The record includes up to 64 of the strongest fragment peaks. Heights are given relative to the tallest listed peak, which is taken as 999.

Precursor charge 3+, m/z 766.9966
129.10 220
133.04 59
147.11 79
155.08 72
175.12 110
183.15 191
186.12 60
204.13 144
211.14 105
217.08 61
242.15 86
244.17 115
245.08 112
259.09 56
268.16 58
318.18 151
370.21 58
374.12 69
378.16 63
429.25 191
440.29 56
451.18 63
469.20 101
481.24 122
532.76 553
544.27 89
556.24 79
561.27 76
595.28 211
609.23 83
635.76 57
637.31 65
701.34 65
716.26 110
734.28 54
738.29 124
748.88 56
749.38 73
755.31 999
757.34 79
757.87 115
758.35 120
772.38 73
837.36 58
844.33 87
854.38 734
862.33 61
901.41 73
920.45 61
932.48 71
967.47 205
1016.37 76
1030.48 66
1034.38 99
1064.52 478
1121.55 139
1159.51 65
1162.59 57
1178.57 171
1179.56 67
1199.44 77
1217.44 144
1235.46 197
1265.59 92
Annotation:
y1+ +K 147.11
y2+ +G 204.13
y3+ +N 318.18
y4+ +Y 481.24
y5+ +N 595.28
y6+ +C[+57.0215] 755.31
y6++ 378.16
y7+ +V 854.38
y8+ +L 967.47
y9+ +P 1064.52
y9++ 532.76
y10+ +G 1121.55
y10++ 561.27
y11+ +G 1178.57
y12+ +S 1265.59
b7+ 734.28
b8+ +Q 862.33
b10+ +GD 1034.38
b13+ +SGG 1235.46
y1-H2O+ 129.10
y2-H2O+ 186.12
y6-NH3+ 738.29
y7-NH3+ 837.36
b5-H2O+ 469.20
b6-H2O+ 556.24
b7-H2O+ 716.26
b8-H2O+ 844.33
b9-H2O++ 451.18
b10-H2O+ 1016.37
b13-H2O+ 1217.44
b13-H2O++ 609.23
GP internal 155.08
PL-CO internal 183.15
PL internal 211.14
GPL internal 268.16
imm C(cam) 133.04
Proposed sequence: EGGKDSC[+57.0215]QGDSGGPLVC[+57.0215]NYNGK, 99%
Modifications: carbamidomethylation on C7 and carbamidomethylation on C17; Calculated monoisotopic mass: 2297.9641 Da; Error: +1.7 ppm; Explained intensity: 74%; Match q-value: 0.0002; Order not fixed by the main ion series: E1-C7, G9-D10

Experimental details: Proteins were proteolysed with trypsin. Acquired with HCD fragmentation.